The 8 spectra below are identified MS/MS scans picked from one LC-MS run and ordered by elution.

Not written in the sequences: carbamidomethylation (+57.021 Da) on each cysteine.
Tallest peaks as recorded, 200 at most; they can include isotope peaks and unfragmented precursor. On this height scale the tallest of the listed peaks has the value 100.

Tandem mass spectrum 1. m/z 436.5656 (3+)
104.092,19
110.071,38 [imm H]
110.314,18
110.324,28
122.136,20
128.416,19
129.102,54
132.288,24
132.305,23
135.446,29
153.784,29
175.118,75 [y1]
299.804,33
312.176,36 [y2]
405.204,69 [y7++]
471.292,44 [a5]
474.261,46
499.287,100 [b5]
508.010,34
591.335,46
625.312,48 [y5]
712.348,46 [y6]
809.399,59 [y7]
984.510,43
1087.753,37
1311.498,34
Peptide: KGLEAPSGQQHR
Match confidence: good
Also possible: none
Backbone bonds with an ion: 5 of 11 | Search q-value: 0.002

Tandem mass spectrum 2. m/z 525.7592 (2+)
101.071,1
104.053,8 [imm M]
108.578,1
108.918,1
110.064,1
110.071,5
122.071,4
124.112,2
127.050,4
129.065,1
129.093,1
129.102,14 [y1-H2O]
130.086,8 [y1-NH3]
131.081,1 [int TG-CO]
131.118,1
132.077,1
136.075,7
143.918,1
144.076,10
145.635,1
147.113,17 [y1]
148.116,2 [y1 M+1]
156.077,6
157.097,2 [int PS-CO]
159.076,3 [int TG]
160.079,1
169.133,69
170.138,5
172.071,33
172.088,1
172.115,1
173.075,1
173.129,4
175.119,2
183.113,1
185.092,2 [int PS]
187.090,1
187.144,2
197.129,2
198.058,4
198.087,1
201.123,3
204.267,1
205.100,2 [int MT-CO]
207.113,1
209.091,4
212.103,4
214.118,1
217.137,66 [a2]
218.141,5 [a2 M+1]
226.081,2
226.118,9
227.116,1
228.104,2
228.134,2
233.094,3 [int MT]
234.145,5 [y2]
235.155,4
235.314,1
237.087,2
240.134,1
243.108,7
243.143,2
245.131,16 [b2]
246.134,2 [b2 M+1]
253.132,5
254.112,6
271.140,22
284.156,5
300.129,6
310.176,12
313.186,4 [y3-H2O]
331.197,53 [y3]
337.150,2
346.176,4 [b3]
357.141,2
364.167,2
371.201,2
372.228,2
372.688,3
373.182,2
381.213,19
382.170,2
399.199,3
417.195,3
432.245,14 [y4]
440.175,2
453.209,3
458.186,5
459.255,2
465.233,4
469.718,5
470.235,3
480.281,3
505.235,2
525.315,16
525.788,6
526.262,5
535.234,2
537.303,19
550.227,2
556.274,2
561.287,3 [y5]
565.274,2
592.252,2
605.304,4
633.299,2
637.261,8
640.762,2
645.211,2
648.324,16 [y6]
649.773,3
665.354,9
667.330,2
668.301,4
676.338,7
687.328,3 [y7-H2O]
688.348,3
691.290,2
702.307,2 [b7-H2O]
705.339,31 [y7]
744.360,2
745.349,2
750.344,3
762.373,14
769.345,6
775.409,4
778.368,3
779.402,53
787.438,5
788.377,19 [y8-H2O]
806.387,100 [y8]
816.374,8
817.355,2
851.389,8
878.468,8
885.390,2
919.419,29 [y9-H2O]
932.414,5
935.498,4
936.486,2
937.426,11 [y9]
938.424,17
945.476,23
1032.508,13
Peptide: LMTGSETPSK
Match confidence: firm
Also possible: none
Backbone bonds with an ion: 9 of 9 | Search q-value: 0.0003

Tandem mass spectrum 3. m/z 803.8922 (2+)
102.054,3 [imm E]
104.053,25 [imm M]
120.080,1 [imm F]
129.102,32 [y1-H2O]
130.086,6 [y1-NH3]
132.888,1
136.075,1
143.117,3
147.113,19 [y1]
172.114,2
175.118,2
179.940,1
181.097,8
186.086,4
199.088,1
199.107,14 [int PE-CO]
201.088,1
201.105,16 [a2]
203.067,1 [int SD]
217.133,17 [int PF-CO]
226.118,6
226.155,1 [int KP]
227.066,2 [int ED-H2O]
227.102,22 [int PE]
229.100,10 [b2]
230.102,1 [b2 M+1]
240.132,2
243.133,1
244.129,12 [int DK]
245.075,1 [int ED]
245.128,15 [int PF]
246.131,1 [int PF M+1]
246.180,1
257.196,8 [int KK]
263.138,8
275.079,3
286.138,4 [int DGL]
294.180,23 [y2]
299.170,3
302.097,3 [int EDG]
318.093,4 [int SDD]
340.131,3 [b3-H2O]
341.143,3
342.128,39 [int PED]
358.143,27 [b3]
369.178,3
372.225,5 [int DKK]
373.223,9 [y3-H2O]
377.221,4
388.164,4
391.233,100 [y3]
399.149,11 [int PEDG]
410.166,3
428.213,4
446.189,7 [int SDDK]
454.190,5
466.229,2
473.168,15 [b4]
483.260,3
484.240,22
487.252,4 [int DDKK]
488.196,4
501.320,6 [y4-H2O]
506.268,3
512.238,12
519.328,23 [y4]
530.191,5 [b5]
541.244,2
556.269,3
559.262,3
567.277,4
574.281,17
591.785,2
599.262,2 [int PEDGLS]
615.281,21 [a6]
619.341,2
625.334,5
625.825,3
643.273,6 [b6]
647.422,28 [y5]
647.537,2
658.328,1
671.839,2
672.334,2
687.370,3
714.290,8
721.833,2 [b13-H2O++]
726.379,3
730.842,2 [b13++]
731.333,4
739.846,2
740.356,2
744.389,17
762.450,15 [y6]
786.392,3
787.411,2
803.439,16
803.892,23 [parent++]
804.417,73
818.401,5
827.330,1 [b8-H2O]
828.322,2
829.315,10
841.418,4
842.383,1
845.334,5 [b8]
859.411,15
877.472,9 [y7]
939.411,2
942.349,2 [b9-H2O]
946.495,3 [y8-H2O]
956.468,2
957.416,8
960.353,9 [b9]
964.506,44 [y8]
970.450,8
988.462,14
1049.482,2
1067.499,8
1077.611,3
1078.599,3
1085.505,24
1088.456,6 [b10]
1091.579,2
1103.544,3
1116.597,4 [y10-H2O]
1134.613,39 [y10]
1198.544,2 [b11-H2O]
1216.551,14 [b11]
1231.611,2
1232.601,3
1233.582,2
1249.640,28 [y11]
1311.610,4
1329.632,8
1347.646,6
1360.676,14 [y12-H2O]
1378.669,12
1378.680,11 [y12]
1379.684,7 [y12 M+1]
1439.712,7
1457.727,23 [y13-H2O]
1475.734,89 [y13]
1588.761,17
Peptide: MPEDGLSDDKKPFK
Match confidence: firm
Also possible: none
Backbone bonds with an ion: 13 of 13 | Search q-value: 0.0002

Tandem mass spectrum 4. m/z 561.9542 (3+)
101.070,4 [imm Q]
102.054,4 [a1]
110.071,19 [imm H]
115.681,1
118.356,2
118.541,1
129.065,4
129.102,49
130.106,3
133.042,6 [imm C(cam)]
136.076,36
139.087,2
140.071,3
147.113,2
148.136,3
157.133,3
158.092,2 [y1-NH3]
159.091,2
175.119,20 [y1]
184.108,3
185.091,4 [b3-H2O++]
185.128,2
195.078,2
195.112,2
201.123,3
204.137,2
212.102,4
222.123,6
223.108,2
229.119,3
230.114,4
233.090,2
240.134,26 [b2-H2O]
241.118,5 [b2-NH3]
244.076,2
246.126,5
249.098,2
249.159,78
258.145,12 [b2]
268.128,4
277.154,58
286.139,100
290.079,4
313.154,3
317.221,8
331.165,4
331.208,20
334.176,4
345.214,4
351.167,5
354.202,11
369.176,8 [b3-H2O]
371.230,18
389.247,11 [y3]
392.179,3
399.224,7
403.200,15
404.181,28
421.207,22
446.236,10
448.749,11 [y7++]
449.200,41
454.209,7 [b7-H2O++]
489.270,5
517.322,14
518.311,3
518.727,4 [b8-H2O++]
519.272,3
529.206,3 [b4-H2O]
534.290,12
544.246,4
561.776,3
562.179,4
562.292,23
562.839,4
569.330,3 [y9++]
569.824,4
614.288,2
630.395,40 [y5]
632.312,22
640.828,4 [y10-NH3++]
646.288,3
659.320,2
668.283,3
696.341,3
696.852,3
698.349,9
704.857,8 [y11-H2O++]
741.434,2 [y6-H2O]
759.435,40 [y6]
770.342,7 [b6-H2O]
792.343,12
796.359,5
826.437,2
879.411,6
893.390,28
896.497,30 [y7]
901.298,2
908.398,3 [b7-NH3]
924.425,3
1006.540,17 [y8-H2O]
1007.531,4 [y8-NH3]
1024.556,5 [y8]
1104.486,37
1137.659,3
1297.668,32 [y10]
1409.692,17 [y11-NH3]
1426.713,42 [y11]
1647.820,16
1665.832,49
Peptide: EKECLQHELQTIR
Match confidence: firm
Also possible: none
Backbone bonds with an ion: 9 of 12 | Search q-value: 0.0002

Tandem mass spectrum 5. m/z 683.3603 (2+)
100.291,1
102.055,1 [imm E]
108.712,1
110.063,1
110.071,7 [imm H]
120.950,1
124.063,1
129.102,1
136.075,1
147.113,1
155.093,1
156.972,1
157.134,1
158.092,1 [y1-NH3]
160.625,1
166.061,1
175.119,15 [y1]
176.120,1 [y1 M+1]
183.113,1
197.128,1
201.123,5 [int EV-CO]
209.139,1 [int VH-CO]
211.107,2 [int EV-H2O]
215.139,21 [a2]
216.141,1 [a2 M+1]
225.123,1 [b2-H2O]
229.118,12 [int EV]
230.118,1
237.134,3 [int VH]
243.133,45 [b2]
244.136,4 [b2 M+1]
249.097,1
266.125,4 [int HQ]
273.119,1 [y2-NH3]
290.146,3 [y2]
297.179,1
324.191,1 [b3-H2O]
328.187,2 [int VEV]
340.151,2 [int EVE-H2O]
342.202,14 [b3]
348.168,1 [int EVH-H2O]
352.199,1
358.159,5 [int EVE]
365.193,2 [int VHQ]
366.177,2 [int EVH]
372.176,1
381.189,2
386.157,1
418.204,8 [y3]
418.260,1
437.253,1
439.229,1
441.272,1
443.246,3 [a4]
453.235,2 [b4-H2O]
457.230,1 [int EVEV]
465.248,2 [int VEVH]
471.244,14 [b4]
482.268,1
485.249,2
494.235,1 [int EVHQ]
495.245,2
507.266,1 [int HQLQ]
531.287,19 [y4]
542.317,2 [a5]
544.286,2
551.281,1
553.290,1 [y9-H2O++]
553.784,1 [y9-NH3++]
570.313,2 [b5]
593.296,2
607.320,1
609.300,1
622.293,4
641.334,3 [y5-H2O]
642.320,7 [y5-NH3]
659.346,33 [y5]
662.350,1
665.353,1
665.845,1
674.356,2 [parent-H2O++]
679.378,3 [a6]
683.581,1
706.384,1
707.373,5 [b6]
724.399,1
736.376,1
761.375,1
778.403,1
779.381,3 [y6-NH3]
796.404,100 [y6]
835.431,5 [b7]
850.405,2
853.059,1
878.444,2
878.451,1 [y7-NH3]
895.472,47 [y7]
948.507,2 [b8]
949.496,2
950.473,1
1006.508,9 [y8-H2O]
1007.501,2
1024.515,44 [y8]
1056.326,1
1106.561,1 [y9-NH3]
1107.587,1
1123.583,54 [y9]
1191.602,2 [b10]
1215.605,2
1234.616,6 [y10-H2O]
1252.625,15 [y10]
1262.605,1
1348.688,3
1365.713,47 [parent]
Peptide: LEVEVHQLQDR
Match confidence: firm
Also possible: none
Backbone bonds with an ion: 10 of 10 | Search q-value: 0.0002

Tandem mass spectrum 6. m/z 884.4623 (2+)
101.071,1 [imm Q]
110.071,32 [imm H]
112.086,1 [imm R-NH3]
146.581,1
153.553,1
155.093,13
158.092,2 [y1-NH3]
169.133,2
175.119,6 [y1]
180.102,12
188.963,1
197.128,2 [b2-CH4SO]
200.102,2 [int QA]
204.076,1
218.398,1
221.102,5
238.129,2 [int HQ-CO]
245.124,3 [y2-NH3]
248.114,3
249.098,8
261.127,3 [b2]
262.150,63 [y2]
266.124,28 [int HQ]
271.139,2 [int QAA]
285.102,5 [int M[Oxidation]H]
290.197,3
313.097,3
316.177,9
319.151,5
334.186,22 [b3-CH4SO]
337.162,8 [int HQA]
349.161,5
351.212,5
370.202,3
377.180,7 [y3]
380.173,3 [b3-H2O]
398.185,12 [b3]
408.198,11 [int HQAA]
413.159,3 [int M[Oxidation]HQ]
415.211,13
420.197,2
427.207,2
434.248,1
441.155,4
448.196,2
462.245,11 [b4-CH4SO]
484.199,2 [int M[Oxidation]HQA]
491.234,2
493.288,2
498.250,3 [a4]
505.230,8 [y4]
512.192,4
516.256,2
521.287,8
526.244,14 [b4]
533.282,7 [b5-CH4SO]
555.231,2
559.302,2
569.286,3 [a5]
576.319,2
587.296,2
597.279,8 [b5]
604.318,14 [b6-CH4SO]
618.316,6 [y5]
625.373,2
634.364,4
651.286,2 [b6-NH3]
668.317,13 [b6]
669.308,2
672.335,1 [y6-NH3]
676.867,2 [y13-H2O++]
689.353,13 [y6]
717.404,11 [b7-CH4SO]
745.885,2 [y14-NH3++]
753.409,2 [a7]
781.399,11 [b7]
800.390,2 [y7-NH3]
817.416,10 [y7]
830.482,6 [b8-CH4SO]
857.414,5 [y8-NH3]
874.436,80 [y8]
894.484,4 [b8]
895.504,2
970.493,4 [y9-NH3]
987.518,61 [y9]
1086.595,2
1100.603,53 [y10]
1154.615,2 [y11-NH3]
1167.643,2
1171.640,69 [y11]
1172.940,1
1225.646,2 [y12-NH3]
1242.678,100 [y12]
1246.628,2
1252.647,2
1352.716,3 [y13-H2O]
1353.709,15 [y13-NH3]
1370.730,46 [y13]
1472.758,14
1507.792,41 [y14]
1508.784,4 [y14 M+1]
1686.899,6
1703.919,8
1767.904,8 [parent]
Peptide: LM[Oxidation]HQAALLGQALQDSR
Match confidence: firm
Also possible: none
Backbone bonds with an ion: 14 of 15 | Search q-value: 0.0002

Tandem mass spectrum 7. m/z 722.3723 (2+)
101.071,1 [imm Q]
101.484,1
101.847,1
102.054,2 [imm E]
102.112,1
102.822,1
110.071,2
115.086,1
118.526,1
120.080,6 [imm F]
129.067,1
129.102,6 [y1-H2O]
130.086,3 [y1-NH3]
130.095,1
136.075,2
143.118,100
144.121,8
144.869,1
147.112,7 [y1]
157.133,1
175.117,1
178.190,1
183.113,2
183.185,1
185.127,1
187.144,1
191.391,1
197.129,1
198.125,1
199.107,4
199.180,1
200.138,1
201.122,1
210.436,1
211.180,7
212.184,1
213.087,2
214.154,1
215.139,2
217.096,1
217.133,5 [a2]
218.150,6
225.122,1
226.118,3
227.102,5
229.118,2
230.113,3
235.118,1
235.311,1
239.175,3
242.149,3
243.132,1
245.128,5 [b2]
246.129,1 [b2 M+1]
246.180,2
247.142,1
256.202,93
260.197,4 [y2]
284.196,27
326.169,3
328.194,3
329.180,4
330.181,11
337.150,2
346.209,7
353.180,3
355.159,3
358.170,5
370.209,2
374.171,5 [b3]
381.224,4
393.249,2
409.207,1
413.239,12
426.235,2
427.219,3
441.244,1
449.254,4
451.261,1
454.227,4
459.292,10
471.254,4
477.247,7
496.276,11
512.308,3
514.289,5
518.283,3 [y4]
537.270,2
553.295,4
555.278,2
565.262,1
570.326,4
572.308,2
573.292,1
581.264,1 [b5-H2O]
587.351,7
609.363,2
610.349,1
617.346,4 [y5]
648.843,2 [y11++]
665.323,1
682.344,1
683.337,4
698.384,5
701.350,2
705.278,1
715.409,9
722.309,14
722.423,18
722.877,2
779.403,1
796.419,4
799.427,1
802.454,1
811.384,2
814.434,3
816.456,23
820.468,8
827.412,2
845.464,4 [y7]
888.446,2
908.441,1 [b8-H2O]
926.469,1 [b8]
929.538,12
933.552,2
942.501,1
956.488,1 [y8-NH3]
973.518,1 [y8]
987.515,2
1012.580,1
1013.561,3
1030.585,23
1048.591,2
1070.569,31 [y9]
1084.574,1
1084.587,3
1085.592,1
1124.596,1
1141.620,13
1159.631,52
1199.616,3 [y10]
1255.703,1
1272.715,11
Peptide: FPEPQEVVEELK
Match confidence: good
Also possible: none
Backbone bonds with an ion: 9 of 11 | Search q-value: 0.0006

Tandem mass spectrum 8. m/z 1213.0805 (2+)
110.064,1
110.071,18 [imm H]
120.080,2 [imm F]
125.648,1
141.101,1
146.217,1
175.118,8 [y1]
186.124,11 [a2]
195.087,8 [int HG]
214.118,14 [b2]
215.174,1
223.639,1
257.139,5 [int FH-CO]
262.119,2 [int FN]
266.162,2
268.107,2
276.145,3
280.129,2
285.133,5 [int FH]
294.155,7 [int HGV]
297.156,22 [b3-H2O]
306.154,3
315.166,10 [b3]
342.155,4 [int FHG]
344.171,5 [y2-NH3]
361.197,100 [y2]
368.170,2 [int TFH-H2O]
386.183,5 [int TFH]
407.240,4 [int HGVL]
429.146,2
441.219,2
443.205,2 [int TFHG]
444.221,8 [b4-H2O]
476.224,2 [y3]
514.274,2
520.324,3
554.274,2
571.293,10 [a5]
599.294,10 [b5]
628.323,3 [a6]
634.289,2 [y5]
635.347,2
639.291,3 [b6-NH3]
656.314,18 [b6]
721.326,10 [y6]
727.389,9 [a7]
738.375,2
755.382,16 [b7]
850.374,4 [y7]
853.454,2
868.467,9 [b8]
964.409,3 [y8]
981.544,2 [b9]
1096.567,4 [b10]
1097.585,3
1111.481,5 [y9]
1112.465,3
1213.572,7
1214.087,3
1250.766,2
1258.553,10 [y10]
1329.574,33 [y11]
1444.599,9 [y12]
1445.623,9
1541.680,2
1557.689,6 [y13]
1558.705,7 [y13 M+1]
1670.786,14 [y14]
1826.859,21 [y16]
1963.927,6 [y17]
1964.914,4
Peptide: NVTFHGVLLDAFFNESSADWR
Match confidence: firm
Also possible: none
Backbone bonds with an ion: 18 of 20 | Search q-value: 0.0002

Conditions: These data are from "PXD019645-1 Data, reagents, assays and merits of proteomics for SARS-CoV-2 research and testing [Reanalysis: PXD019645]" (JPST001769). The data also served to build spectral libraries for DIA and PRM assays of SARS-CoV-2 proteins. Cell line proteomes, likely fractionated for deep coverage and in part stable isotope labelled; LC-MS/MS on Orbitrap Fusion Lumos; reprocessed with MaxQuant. The enzyme used for digestion was trypsin. Run on Orbitrap Fusion Lumos.